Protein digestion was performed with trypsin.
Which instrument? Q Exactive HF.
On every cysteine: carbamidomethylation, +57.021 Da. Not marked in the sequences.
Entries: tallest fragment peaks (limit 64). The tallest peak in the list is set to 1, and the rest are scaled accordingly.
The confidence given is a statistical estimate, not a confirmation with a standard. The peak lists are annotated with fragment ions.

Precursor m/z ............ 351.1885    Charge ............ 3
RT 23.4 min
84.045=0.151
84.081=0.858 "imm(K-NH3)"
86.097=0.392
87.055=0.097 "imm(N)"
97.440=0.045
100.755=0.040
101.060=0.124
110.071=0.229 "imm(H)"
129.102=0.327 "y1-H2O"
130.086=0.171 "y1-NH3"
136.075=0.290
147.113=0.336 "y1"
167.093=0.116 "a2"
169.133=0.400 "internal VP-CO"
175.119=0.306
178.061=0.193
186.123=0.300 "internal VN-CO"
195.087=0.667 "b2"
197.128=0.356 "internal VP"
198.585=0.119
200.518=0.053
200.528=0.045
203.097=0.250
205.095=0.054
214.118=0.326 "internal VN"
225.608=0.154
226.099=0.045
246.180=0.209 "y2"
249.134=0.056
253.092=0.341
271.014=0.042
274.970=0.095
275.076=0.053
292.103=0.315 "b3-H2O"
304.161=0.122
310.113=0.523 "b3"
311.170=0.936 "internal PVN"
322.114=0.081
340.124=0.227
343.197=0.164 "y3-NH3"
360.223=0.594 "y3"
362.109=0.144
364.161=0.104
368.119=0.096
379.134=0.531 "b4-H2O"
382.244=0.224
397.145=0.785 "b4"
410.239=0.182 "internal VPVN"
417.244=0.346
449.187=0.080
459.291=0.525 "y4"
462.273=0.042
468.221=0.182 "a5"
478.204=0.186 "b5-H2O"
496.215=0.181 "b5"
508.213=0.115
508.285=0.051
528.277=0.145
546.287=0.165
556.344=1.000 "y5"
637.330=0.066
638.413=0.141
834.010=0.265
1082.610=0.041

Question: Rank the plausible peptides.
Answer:
  GHDSVPVNVK (0.99)
Apparently also in the isolation window: DHSPAELER (3+), giving 175.119: y1, 253.092: b2, 304.161: y2, 340.124: b3, 417.244: y3, 508.213: b5, 546.287: y4